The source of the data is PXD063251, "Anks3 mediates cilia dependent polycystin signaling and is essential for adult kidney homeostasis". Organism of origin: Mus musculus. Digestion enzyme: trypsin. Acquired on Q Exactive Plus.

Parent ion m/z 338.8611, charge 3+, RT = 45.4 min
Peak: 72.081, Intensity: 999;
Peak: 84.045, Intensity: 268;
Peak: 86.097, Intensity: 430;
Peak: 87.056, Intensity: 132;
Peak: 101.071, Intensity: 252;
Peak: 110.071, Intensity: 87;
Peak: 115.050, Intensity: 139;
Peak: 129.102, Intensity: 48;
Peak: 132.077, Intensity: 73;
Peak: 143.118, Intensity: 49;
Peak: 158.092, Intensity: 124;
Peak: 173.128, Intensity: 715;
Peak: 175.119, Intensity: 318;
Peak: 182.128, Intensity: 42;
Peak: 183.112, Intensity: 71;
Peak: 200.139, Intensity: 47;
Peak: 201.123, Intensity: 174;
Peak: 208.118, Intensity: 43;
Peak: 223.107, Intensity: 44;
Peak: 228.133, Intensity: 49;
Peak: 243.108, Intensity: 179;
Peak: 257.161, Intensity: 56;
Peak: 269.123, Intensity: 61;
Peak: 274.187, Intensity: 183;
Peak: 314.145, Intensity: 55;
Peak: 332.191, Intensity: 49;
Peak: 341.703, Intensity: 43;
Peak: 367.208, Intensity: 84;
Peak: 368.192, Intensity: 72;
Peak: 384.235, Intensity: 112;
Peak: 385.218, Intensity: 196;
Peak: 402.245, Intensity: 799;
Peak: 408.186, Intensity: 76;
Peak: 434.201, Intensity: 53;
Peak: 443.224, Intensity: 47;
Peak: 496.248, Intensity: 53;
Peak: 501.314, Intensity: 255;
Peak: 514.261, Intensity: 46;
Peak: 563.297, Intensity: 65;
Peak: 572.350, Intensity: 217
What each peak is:
72.081	immonium V
402.245	y3
173.128	a2
86.097	immonium L/I
175.119	y1
84.045	immonium Q-NH3
501.314	y4
101.071	immonium Q
572.350	y5
385.218	y3-NH3
274.187	y2
243.108	int(GGQ)
201.123	b2
115.050	int(GG)
87.056	int(GG-CO)
158.092	y1-NH3
384.235	y3-H2O
183.112	b2-H2O
257.161	y2-NH3
314.145	int(GGQA)
496.248	b6-H2O
228.133	int(VQ)
200.139	int(VQ-CO)
443.224	b5
514.261	b6
Top hit: SLGGQAVQVR, almost certain, 99%
Theoretical neutral mass: 1013.5618 Da | Intensity explained: 87% | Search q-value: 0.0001 | Protein match: Scinderin (Scin, Q60604) | Position in protein: 463-472 | Measured neutral mass: 1013.561 Da | Residues the ladder does not order: S1-L2, G3-Q5